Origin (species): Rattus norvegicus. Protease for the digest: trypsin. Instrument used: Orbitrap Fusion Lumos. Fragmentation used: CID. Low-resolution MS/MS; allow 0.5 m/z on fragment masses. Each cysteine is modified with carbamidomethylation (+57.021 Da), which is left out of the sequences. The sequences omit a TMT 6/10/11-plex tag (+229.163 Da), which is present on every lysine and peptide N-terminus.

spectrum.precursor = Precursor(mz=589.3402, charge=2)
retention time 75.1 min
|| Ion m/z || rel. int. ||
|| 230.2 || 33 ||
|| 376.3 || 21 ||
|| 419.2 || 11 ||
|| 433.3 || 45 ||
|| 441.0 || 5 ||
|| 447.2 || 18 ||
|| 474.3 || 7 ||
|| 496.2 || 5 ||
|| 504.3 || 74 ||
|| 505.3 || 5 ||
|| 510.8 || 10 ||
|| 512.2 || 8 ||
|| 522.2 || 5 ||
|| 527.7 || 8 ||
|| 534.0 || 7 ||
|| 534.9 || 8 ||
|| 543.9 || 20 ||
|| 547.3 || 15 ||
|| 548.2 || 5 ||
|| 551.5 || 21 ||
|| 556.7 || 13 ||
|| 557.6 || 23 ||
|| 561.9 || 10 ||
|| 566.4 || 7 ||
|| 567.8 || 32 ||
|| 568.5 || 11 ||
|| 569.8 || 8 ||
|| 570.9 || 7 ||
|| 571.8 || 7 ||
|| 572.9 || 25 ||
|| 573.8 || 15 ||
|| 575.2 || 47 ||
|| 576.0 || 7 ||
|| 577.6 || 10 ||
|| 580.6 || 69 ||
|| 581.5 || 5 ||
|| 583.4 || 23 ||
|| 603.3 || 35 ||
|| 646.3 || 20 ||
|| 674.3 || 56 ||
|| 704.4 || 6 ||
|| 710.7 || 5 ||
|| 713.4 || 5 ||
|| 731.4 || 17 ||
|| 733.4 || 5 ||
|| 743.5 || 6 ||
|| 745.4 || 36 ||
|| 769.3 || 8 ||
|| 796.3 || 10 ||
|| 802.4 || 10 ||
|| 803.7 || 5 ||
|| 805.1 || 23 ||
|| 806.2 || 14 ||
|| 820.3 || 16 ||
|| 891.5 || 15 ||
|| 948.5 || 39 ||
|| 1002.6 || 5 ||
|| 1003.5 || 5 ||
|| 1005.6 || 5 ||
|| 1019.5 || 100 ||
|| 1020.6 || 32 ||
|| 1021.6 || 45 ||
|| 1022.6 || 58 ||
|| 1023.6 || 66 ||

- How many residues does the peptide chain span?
  Residue count: 7.

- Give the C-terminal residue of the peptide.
  K, that is, lysine.

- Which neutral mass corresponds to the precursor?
  1176.666 Da = 2 × (m/z − 1.00728).

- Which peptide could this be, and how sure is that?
  1. GCQVAGK (99%)

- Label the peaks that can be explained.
  376.3 = y1; 419.2 = a2; 433.3 = y2; 447.2 = b2; 504.3 = y3; 505.3 = y3 M+1; 547.3 = a3; 575.2 = b3; 580.6 = precursor-H2O^2; 603.3 = y4; 646.3 = a4; 674.3 = b4; 713.4 = y5-H2O; 731.4 = y5; 745.4 = b5; 802.4 = b6; 891.5 = y6

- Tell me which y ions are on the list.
  y1, y2, y3, y4, y5 and y6.

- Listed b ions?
  b2, b3, b4, b5 and b6.